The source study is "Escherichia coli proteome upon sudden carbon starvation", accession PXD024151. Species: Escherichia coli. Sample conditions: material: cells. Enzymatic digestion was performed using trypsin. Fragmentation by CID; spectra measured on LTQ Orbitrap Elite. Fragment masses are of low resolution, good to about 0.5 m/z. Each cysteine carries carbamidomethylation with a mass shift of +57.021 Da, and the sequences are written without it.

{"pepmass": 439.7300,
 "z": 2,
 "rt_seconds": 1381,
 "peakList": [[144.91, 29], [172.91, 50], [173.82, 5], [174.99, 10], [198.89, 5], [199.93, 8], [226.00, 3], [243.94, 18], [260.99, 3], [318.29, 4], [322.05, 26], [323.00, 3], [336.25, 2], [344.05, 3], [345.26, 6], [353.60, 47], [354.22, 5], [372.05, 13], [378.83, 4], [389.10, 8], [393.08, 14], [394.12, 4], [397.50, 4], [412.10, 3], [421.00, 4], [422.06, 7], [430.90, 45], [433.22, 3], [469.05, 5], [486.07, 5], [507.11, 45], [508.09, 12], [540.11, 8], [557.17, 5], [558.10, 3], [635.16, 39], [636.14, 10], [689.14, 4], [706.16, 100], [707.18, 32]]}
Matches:
* TAAQNAFR | high, 99%
Mods: none; Molecular formula: C37H59N13O12; Monoisotopic mass: 877.4406 Da; Bonds covered: 7 of 7; Taxon: Escherichia coli
Peak annotations: y1 = 174.99, y2 = 322.05, y3 = 393.08, y4 = 507.11, y5 = 635.16, y6 = 706.16, y6 2+ = 353.60, y7 2+ = 389.10, b2 = 172.91, b3 = 243.94, b4 = 372.05, b5 = 486.07, b6 = 557.17, y6-NH3 = 689.14, b3-H2O = 226.00, b5-NH3 = 469.05, b6-NH3 = 540.11, a2 = 144.91, a4 = 344.05, parent-H2O 2+ = 430.90, y3 iso1 = 394.12, y4 iso1 = 508.09, y5 iso1 = 636.14, y6 iso1 = 707.18